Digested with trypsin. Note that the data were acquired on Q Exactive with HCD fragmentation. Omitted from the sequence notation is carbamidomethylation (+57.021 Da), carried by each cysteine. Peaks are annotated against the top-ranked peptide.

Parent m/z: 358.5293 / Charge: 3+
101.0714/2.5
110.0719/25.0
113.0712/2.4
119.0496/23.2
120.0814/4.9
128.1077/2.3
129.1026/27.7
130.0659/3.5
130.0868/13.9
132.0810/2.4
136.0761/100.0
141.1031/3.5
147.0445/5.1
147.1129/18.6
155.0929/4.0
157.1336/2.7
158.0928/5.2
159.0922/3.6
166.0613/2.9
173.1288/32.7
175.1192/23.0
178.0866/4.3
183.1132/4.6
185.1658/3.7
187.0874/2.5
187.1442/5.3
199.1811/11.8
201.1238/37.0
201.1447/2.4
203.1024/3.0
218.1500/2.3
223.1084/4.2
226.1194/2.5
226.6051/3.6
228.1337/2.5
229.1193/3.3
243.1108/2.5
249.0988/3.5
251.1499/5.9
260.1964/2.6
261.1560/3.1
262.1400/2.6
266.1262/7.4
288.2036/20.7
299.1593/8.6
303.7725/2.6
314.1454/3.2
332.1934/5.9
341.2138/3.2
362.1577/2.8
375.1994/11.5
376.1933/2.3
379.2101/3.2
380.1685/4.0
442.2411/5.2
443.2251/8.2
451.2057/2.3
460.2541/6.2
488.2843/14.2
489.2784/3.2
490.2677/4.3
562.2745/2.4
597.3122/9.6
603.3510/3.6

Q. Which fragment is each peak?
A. imm Y at 136.0761 | y2-NH3 at 201.1238 | y1-H2O at 129.1026 | imm H at 110.0719 | y1 at 147.1129 | y1-NH3 at 130.0868 | y5 at 597.3122 | y5++ at 299.1593 | y4-NH3 at 443.2251 | HQ internal at 266.1262 | y4 at 460.2541 | IH internal at 251.1499 | y3 at 332.1934 | y4-H2O at 442.2411 | a2 at 223.1084 | HQN internal at 380.1685 | IHQ internal at 379.2101 | QNA internal at 314.1454 | QN internal at 243.1108 | imm Q at 101.0714 | y2 at 218.1500 | HQNA internal at 451.2057

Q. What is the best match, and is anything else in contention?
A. YSLIHQNAK - 0.99

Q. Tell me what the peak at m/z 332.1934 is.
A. That's y3 at m/z 332.1934, in other words the last 3 residues (NAK), charge 1+.

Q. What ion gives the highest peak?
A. The peak at m/z 136.0761 belongs to imm Y, i.e. the immonium ion of tyrosine.

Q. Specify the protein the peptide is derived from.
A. Malic enzyme (Men, Q9NIW2), residues 316 to 324; number of other genes with the same peptide: 7.

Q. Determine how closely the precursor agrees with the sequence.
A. Against the calculated m/z of 358.5295, the error is -0.4 ppm.